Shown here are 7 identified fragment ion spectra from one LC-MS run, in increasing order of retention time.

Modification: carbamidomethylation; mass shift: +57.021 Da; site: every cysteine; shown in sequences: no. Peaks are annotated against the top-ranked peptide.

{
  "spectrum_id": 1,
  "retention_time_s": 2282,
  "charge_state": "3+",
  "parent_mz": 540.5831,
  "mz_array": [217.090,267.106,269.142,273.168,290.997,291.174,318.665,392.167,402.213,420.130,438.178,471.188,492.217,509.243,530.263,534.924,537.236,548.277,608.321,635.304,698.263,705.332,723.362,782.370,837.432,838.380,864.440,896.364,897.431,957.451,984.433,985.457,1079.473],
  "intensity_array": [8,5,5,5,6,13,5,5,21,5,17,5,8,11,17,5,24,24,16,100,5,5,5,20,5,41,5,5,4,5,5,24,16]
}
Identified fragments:
- 291.174: y3+ +GSK
- 548.277: y5+ +EQ
- 635.304: y6+ +S
- 782.370: y7+ +F
- 984.433: y9+ +SD
- 438.178: b4+
- 537.236: b5+ +V
- 318.665: b6++ +V
- 723.362: b7+ +S
- 838.380: b8+ +D
- 985.457: b9+ +F
- 530.263: y5-H2O+
- 705.332: b7-H2O+
- 957.451: a9+
Proposed peptides:
1. GENHVVSDFSEQGSK: 0.90

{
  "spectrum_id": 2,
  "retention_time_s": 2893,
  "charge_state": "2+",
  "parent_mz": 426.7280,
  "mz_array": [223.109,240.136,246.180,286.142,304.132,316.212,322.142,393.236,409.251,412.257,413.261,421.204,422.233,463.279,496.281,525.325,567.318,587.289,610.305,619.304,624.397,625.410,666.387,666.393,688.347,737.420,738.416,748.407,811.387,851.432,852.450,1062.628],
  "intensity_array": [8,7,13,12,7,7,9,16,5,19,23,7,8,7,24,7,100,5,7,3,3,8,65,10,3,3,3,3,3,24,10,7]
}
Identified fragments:
- 246.180: y2+ +VK
- 409.251: y3+ +Y
- 496.281: y4+ +S
- 567.318: y5+ +A
- 666.387: y6+ +V
- 737.420: y7+ +A
- 286.142: b3+ +DAV
- 852.450: prec+
- 304.132: internal ASY-H2O
- 322.142: internal ASY
Proposed peptides:
1. DAVASYVK: 0.99

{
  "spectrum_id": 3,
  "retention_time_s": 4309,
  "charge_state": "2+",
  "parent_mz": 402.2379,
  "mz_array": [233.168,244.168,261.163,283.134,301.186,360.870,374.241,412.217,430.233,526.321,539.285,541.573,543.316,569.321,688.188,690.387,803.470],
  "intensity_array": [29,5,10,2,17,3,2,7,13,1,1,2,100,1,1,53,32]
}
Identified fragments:
- 244.168: y2+ +PK
- 301.186: y3+ +G
- 430.233: y4+ +E
- 543.316: y5+ +L
- 690.387: y6+ +F
- 261.163: b2+ +LF
- 374.241: b3+ +L
- 412.217: y4-H2O+
- 233.168: a2+
- 803.470: prec+
Proposed peptides:
1. LFLEGPK: 0.99

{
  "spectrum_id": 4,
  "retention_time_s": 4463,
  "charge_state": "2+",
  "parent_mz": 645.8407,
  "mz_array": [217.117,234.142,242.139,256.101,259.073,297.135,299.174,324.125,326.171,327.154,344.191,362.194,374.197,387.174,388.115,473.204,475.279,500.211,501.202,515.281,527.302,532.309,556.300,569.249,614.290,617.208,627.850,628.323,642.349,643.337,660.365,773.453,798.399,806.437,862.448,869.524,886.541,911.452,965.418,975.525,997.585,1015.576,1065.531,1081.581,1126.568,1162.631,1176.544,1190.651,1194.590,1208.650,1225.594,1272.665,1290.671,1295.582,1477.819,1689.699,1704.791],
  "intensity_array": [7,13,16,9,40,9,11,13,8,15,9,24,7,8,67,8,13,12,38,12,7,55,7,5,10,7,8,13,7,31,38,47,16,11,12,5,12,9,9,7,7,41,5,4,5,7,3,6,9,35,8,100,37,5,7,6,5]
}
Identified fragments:
- 234.142: y2+ +SK
- 475.279: y4+ +LQ
- 532.309: y5+ +G
- 660.365: y6+ +Q
- 773.453: y7+ +L
- 886.541: y8+ +L
- 1015.576: y9+ +E
- 1162.631: y10+ +M[Oxidation]
- 217.117: y2-NH3+
- 344.191: y3-H2O+
- 515.281: y5-NH3+
- 642.349: y6-H2O+
- 643.337: y6-NH3+
- 869.524: y8-NH3+
- 997.585: y9-H2O+
- 259.073: b2-NH3+
- 388.115: b3-NH3+
- 500.211: b4-H2O+
- 501.202: b4-NH3+
- 614.290: b5-NH3+
- 911.452: b8-H2O+
- 1126.568: b10-H2O+
- 1290.671: prec+
- 299.174: internal LQG
Proposed peptides:
1. QM[Oxidation]ELLQGLQSK: 0.99

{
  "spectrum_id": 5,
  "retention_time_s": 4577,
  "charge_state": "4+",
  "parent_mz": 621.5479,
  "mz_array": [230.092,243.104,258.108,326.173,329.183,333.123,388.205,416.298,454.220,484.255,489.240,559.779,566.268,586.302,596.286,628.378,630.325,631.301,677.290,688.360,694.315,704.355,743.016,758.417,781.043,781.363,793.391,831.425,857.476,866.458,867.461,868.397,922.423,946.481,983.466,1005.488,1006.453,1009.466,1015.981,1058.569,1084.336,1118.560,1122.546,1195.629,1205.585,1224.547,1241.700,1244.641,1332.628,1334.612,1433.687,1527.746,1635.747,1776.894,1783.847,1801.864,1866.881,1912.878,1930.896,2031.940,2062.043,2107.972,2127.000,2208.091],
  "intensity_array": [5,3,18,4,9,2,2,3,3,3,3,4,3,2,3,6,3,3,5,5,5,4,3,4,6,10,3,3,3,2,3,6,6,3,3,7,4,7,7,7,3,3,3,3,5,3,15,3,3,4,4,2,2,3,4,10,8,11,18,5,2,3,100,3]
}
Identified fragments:
- 566.268: y5+
- 694.315: y6+ +Q
- 793.391: y7+ +V
- 922.423: y8+ +E
- 1009.466: y9+ +S
- 1122.546: y10+ +L
- 1930.896: y16+
- 2127.000: y18+ +PV
- 781.043: y20+++ +DV
- 258.108: b3+ +AAD
- 1224.547: b11+
- 781.363: b14++ +HLS
- 2031.940: b18+
- 630.325: y6-CH4SO+
- 677.290: y6-NH3+
- 1912.878: y16-H2O+
- 1006.453: y17-H2O++
- 326.173: internal PVE
- 333.123: internal NM[Oxidation]A
Proposed peptides:
1. AADVPVEFEEHHLSEVQNM[Oxidation]ASK: 0.99

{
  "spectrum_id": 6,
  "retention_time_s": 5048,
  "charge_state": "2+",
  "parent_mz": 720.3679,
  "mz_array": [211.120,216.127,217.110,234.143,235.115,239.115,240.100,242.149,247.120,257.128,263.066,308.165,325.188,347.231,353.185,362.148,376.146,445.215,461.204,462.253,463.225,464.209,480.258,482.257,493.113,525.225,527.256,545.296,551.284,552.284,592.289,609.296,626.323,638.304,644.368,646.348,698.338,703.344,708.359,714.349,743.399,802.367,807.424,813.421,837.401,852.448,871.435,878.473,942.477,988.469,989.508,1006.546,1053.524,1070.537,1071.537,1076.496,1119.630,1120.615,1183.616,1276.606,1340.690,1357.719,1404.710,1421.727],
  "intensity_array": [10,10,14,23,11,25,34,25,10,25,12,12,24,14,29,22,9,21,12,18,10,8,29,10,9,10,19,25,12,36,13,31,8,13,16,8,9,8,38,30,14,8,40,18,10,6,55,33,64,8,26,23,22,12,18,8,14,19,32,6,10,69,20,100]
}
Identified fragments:
- 234.143: y2+ +SK
- 347.231: y3+ +I
- 462.253: y4+ +D
- 609.296: y5+ +M[Oxidation]
- 708.359: y6+ +V
- 871.435: y7+ +Y
- 942.477: y8+ +A
- 1070.537: y9+ +Q
- 1183.616: y10+ +I
- 257.128: b2+ +QQ
- 545.296: y5-CH4SO+
- 644.368: y6-CH4SO+
- 878.473: y8-CH4SO+
- 463.225: y8-NH3++
- 527.256: y9-NH3++
- 239.115: b2-H2O+
- 240.100: b2-NH3+
- 353.185: b3-NH3+
- 480.258: b4-H2O+
- 551.284: b5-H2O+
- 552.284: b5-NH3+
- 714.349: b6-H2O+
- 813.421: b7-H2O+
- 1076.496: b9-NH3+
- 1276.606: b11-NH3+
Proposed peptides:
1. QQIQAYVM[Oxidation]DISK: 0.99

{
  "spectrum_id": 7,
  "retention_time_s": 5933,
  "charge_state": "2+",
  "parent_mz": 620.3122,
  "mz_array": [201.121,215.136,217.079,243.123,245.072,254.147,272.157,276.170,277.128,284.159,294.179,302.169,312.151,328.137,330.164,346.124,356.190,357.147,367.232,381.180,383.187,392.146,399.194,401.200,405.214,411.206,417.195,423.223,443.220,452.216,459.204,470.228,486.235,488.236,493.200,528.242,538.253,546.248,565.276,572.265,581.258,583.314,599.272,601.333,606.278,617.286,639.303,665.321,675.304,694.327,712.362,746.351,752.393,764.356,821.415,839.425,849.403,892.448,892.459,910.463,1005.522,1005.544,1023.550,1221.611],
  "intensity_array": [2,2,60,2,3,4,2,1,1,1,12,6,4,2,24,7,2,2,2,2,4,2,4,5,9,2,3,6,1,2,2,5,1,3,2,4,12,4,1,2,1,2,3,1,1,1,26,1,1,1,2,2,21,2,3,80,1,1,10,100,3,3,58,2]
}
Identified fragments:
- 294.179: y2+ +FK
- 423.223: y3+ +E
- 538.253: y4+ +D
- 639.303: y5+ +T
- 752.393: y6+ +L
- 839.425: y7+ +S
- 910.463: y8+ +A
- 1023.550: y9+ +I
- 217.079: b2+ +SE
- 330.164: b3+ +I
- 401.200: b4+ +A
- 488.236: b5+ +S
- 276.170: y2-H2O+
- 405.214: y3-H2O+
- 821.415: y7-H2O+
- 411.206: y7-H2O++
- 892.448: y8-H2O+
- 1005.522: y9-H2O+
- 312.151: b3-H2O+
- 383.187: b4-H2O+
- 470.228: b5-H2O+
- 583.314: b6-H2O+
- 302.169: a3+
- 346.124: internal TDE
- 392.146: internal DEF
Proposed peptides:
1. SEIASLTDEFK: 0.99

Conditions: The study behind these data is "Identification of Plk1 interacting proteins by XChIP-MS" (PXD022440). The sample material stems from Xenopus laevis. The study asks which chromatin-bound and nuclear proteins interact with Polo-like kinase 1 during unperturbed DNA replication in Xenopus egg extracts. Sperm nuclei replicated in extract for 15 or 60 minutes were cross-linked, their chromatin was sheared, and it was immunoprecipitated with anti-Plk1 or pre-immune control serum before shotgun proteomics. Recorded for this sample: material: chromatin immunoprecipitate from sperm nuclei replicated in egg extract; extract: formaldehyde cross-linked chromatin immunoprecipitation, in-gel tryptic digest. The enzyme used for digestion was trypsin. The instrument in this experiment was TripleTOF 4600.